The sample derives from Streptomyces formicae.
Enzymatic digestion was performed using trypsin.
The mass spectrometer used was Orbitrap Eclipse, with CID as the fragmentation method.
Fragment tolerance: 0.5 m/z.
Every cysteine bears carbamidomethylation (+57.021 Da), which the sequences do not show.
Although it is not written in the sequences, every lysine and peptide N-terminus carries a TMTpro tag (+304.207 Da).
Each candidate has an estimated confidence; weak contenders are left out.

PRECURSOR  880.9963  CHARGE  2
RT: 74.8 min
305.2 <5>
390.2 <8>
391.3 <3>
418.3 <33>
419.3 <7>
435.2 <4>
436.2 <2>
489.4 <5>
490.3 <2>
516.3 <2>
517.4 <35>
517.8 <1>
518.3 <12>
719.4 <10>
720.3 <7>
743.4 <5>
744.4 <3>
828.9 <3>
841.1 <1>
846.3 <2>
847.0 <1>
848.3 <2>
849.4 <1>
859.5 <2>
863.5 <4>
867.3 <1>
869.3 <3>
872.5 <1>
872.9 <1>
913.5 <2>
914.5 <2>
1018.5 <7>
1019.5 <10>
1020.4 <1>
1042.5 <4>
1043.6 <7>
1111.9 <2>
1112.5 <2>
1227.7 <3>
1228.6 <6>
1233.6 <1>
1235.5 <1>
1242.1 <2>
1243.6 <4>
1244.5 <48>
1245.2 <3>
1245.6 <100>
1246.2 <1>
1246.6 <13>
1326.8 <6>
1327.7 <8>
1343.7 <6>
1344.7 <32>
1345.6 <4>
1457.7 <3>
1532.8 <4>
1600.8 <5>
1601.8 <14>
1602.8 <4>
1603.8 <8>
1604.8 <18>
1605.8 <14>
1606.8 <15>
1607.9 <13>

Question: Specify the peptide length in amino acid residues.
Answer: Residues: 13.

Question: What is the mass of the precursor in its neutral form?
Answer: (m/z − 1.00728) × 2 = 1759.978 Da.

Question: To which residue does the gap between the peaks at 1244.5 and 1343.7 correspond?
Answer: The gap equals 99.2 and corresponds to valine (V), which has a residue mass of 99.1.

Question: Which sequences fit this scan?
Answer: LVPEGIEGQVPYR
Probability correct: 99%
Other possibilities: none in contention

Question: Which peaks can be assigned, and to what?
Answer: a1 = 390.2, b1 = 418.3, b1 isotope = 419.3, y3 = 435.2, a2 = 489.4, y4-H2O = 516.3, b2 = 517.4, y6 = 719.4, b4 = 743.4, b4 isotope = 744.4, y7 = 848.3, y7 isotope = 849.4, b6 = 913.5, y9 = 1018.5, b7 = 1042.5, b9 = 1227.7, y11 = 1244.5, b10 = 1326.8, y12 = 1343.7

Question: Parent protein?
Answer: Inosine-5'-monophosphate dehydrogenase (guaB, A0A291QED6), residues 426 to 438.

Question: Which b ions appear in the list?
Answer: b1, b2, b4, b6, b7, b9 and b10.

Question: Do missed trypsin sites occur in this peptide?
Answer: Missed sites: 0.